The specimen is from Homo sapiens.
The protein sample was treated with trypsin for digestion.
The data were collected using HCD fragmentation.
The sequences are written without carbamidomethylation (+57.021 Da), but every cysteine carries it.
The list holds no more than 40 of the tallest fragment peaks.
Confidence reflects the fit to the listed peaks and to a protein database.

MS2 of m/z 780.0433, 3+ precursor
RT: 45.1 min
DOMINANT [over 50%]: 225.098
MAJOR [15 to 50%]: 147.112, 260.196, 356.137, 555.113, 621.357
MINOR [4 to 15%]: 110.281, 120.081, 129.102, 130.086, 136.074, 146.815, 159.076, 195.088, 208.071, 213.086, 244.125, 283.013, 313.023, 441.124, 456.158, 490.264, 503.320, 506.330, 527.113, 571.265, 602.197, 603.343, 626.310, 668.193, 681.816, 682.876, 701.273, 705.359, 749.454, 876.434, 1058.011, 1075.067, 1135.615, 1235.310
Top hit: SHMMDVQGSTQDSAIKDFVLK with an M+1 precursor (prob. 0.90)
Chemical formula: C99H161N27O34S2; Theoretical neutral mass: 2336.1141 Da; Cleavages seen: 11 of 20; Neutral mass: 2337.108 Da (M+1 peak); Residues whose order the peaks leave open: S1-H2, M4-D5, Q7-S9, T10-Q11, D12-I15, F18-V19
Annotation:
| m/z | ion |
|---|---|
| 120.081 | immonium F |
| 129.102 | y(1)-H2O |
| 130.086 | y(1)-NH3 |
| 147.112 | y(1) |
| 159.076 | internal SA |
| 225.098 | b(2) |
| 260.196 | y(2) |
| 356.137 | b(3) |
| 490.264 | internal KDFV |
| 506.330 | y(4) |
| 602.197 | b(5) |
| 603.343 | y(5)-H2O |
| 621.357 | y(5) |
| 682.876 | y(12)^2 |
| 701.273 | b(6) |
| 749.454 | y(6) |
| 1135.615 | y(10) |